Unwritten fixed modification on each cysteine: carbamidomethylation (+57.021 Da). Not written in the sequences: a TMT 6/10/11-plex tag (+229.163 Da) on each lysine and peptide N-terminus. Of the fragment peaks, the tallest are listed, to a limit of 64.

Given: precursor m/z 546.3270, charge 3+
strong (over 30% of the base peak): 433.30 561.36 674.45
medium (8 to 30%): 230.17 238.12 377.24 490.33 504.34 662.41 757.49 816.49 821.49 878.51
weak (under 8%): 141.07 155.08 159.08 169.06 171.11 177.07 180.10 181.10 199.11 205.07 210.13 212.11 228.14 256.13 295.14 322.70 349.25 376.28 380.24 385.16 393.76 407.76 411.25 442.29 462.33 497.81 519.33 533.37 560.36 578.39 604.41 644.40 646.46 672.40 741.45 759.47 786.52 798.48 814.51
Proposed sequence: FIALM[+15.9949]GPTGAGK (0.99)
Mods: oxidation on M5
Molecular formula: C69[13C]8H127N15[15N]2O19S
Theoretical neutral mass: 1635.9424 Da
Precursor error: +10.2 ppm
Share of listed intensity explained: 91%
Backbone bonds with an ion: 10 of 11
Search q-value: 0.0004
Organism: Desulfitobacterium hafniense
Fragment ions:
376.28 → y1
433.30 → y2
504.34 → y3
662.41 → y5
759.47 → y6
380.24 → y6(2+)
816.49 → y7
377.24 → b1
490.33 → b2
561.36 → b3
674.45 → b4
821.49 → b5
878.51 → b6
644.40 → y5-18
322.70 → y5-18(2+)
741.45 → y6-18
798.48 → y7-18
757.49 → b5-64
814.51 → b6-64
349.25 → a1
462.33 → a2
533.37 → a3
646.46 → a4
141.07 → internal TG-18
155.08 → internal GP
159.08 → internal TG
171.11 → internal PT-28
177.07 → internal M[+15.9949]G-28
181.10 → internal PT-18
199.11 → internal PT
205.07 → internal M[+15.9949]G
238.12 → internal GPT-18
256.13 → internal GPT
230.17 → cleaved tag

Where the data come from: The sample derives from Desulfitobacterium hafniense DCB-2. Sample details: strain: DCB-2; material: cells; extract: OFF-Gel peptide fraction; fraction: 12. Cleaved with trypsin. The peptide ions were fragmented by HCD; the mass spectrometer was Orbitrap Fusion Lumos.